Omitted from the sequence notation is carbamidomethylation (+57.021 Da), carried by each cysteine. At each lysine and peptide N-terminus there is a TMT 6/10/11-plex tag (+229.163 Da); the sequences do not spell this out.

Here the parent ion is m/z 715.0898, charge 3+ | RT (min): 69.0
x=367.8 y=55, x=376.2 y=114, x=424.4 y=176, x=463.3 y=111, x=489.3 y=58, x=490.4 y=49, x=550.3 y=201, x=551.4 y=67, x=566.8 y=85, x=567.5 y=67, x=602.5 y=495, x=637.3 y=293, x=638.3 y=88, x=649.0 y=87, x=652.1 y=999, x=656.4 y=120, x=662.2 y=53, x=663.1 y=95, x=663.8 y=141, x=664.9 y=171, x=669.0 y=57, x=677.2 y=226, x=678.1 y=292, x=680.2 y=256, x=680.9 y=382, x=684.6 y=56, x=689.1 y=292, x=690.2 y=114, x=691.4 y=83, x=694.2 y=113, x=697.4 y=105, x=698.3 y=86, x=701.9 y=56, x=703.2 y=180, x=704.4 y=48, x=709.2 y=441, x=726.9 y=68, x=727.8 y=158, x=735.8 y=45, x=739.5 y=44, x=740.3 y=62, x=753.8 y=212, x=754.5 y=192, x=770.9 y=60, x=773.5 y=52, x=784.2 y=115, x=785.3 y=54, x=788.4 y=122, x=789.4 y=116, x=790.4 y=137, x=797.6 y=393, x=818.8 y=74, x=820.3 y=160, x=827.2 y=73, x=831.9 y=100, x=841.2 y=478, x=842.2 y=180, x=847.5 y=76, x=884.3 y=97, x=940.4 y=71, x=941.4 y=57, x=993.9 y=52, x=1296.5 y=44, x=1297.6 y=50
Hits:
1. KFLPGMAVGFSSSK	high
Molecular formula: C91[13C]12H166N19[15N]3O24S
Calculated monoisotopic mass: 2142.2480 Da
Precursor error: -0.2 ppm
Cleavages seen: 10 of 13
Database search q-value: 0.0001
Taxon: Mus musculus
Peak annotations:
- 367.8: b2^2+
- 376.2: y1
- 424.4: b3^2+
- 463.3: y2
- 550.3: y3
- 551.4: y3 isotope
- 566.8: b6^2+
- 602.5: b7^2+
- 637.3: y4
- 638.3: y4 isotope
- 649.0: y11^2+
- 652.1: b8^2+
- 680.9: b9^2+
- 709.2: parent-H2O^3+
- 753.8: b10^2+
- 784.2: y5
- 785.3: y5 isotope
- 788.4: b11-H2O^2+
- 797.6: b11^2+
- 831.9: b12-H2O^2+
- 841.2: b12^2+ or y6
- 847.5: b3
- 884.3: b13^2+
- 940.4: y7
- 1296.5: y11

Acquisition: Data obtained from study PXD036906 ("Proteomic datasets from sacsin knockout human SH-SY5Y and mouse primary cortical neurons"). Sample source (organism): Mus musculus. Proteins were cut into peptides with trypsin. MS/MS fragmentation: CID. MS2 resolution: low (0.5 m/z tolerance).